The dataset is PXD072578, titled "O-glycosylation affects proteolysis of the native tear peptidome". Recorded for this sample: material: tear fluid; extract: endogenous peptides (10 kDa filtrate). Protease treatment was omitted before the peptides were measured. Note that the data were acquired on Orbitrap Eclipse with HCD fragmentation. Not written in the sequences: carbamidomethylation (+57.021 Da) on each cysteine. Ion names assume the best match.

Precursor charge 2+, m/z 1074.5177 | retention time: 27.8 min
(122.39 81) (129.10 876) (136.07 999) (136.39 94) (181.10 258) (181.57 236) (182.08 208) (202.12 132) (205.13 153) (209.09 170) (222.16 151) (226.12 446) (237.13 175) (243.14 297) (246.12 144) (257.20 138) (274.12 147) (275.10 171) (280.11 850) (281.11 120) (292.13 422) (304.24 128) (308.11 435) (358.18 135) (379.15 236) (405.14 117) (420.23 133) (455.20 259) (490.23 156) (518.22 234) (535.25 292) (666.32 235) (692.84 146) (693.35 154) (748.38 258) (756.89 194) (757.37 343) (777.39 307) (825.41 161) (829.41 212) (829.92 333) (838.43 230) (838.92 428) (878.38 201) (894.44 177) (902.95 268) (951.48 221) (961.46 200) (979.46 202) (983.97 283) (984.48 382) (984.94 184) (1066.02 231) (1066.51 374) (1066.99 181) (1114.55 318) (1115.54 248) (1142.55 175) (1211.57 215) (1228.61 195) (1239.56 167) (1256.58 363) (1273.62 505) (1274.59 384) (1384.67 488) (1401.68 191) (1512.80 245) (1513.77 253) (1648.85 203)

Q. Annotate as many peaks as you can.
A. y1 = 182.08, b2 = 308.11, b3 = 379.15, b4 = 535.25, b6 = 777.39, b8 = 979.46, b9 = 1142.55, b10 = 1256.58, b11 = 1384.67, b11²⁺ = 692.84, b12 = 1512.80, b12²⁺ = 756.89, b13²⁺ = 838.43, b15²⁺ = 983.97, y3-H2O = 455.20, b4-NH3 = 518.22, b8-H2O = 961.46, b10-NH3 = 1239.56, b12-NH3²⁺ = 748.38, b13-H2O²⁺ = 829.41, b13-NH3²⁺ = 829.92, a2 = 280.11, a8 = 951.48, prec-NH3²⁺ = 1066.02, imm(Y) = 136.07, b11²⁺ iso1 = 693.35, b15²⁺ iso1 = 984.48

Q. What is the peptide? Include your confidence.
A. CFARNKTTYNKKYQYY
Posterior probability: 99%
Also possible: nothing close

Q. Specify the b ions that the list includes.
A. b2, b3, b4, b6, b8, b9, b10, b11, b12, b13 and b15.

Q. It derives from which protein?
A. Phospholipase A2, membrane associated (PLA2G2A, P14555), residues 117 to 132.

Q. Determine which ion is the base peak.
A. m/z 136.07 is due to imm(Y), that is, the immonium ion of tyrosine.